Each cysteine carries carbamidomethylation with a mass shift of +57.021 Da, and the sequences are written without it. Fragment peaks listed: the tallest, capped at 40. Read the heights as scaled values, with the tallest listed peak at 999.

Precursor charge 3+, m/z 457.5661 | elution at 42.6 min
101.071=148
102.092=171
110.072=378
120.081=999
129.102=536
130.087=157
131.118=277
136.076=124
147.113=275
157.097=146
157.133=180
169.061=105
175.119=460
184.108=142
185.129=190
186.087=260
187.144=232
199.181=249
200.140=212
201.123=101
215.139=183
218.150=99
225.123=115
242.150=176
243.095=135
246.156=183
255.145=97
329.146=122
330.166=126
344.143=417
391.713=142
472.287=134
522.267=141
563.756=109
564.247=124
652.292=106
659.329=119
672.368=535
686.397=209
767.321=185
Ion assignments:
ion	m/z
imm. Q	101.071
imm. H	110.072
imm. F	120.081
y1	175.119
a2	199.181
y2	246.156
y5^2	330.166
y4	522.267
y10-H2O^2	563.756
y10-NH3^2	564.247
y5	659.329
Best hit: ILQGDGQHFEAR, probability 0.85
PTMs: none | Elemental formula: C59H91N19O19 | Matched intensity: 35% | Bond coverage: 4 of 11 | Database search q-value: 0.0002 | Protein's organism: Caenorhabditis elegans | Observed mass: 1369.676 Da | Residues the ladder does not order: I1-Q7, F9-E10

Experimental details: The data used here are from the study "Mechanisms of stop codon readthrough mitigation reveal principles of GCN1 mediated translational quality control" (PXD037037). The study's record names Caenorhabditis elegans and Homo sapiens. Protease for the digest: trypsin. Spectra from Q Exactive HF, fragmentation method HCD.